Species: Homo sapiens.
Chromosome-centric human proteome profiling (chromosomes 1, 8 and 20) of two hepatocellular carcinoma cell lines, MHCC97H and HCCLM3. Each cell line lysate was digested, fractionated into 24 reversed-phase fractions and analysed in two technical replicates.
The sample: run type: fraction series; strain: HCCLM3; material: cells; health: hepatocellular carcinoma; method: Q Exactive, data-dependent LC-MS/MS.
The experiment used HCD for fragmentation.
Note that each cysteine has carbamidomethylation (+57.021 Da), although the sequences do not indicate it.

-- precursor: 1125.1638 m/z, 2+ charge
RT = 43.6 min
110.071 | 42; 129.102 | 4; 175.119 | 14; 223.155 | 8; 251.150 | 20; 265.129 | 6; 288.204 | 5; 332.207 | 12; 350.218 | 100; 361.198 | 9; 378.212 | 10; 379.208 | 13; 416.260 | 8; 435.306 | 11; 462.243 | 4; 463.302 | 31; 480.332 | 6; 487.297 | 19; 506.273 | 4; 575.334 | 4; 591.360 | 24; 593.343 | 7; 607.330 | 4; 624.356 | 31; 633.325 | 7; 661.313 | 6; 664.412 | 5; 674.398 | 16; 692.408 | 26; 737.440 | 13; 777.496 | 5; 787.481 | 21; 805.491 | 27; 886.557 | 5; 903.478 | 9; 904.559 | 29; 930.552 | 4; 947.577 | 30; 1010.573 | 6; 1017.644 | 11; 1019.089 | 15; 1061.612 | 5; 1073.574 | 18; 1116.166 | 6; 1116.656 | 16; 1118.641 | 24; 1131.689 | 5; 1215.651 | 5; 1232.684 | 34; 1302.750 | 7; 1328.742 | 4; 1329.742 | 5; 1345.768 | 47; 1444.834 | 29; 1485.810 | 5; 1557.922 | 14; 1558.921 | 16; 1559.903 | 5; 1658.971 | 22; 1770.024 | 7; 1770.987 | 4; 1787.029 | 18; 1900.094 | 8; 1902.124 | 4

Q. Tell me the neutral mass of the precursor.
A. Neutral mass: 2248.313 Da; formula: (m/z − 1.00728) × 2.

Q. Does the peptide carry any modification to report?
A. None.

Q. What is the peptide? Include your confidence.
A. LVHLQTLVLNGNPLLHAQLR
ID confidence: secure, 99%

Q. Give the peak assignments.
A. 350.218 b3; 1345.768 y12; 110.071 H immonium; 1232.684 y11; 624.356 y5; 463.302 b4; 947.577 y8; 1444.834 y13; 904.559 b8; 805.491 b7; 692.408 b6; 591.360 b5; 1118.641 y10; 1658.971 y15; 787.481 b7-H2O; 251.150 HL internal; 487.297 y4; 1787.029 y16; 674.398 b6-H2O; 1558.921 y14 isotope; 1116.656 parent-NH3++; 1019.089 y18++; 175.119 y1; 1557.922 y14; 737.440 y6; 379.208 HLQ internal; 332.207 b3-H2O; 435.306 a4; 1017.644 b9; 223.155 HL-CO internal; 416.260 y3; 1900.094 y17; 1302.750 b12; 1116.166 parent-H2O++; 1010.573 y18-NH3++; 288.204 y2; 1215.651 y11-NH3; 664.412 a6; 777.496 a7; 1061.612 y9; 1131.689 b10; 886.557 b8-H2O; 1329.742 y12-NH3 isotope; 1328.742 y12-NH3; 607.330 y5-NH3; 930.552 y8-NH3

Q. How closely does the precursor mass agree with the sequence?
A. The deviation from the calculated m/z of 1125.1657 is -1.7 ppm.